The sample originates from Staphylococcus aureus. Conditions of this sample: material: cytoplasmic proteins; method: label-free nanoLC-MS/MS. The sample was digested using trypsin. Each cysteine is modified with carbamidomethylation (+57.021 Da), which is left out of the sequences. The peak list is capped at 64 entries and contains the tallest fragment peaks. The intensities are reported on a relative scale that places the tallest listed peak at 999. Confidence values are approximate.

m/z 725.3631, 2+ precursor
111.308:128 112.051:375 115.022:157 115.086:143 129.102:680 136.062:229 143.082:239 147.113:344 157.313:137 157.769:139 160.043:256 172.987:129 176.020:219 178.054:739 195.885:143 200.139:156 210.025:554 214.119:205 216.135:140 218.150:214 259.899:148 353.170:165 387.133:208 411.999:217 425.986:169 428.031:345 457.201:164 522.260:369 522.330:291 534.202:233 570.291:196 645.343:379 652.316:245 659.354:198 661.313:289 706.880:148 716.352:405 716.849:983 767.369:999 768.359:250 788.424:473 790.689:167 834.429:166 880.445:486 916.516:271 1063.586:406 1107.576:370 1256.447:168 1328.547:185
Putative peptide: CPEFKEQEVRK - confident, 99%
PTMs: only the fixed ones; Calculated mass: 1448.7082 Da; Precursor error: +2.4 ppm; Matched intensity: 32%; Bond coverage: 5 of 10; Measured neutral mass: 1448.712 Da
Fragment ions: y1 (147.113) | y6 (788.424) | y7 (916.516) | y8 (1063.586) | y10^2 (645.343) | b3 (387.133) | b4 (534.202) | b10^2 (652.316) | y1-H2O (129.102) | prec-H2O^2 (716.352) | prec-NH3^2 (716.849)